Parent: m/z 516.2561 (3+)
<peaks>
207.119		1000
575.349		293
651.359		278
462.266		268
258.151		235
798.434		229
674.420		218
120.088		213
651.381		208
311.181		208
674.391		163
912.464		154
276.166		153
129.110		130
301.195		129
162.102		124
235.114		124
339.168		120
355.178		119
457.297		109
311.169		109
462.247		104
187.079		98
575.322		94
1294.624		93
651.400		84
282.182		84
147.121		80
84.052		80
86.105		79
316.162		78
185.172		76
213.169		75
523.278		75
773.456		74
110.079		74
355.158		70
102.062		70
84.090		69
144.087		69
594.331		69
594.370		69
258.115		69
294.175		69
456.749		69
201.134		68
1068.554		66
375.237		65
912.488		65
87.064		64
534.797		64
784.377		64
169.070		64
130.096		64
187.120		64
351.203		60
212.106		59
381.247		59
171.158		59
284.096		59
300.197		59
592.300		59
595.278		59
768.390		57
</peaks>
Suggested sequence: SFEDGVNFGHRPGK
Confidence: good
Modified residues: none | Formula: C68H99N21O21 | Precursor error: +9.1 ppm | Explained intensity: 14% | Bonds covered: 6 of 13 | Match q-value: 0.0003 | Protein's organism: Helicobacter pylori | Stretches of unproven order: S1-E3, G5-V6, G9-H10, R11-K14
Assignments: y8 2+ (456.749), y4 (457.297), y10 2+ (534.797), y11 2+ (592.300), y6 (651.359), y7 (798.434), y8 (912.488), y10 (1068.554), y12-H2O (1294.624)

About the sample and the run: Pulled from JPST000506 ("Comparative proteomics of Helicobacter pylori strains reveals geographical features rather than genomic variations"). Sample conditions: organism: Helicobacter pylori. Cleavage enzyme: trypsin.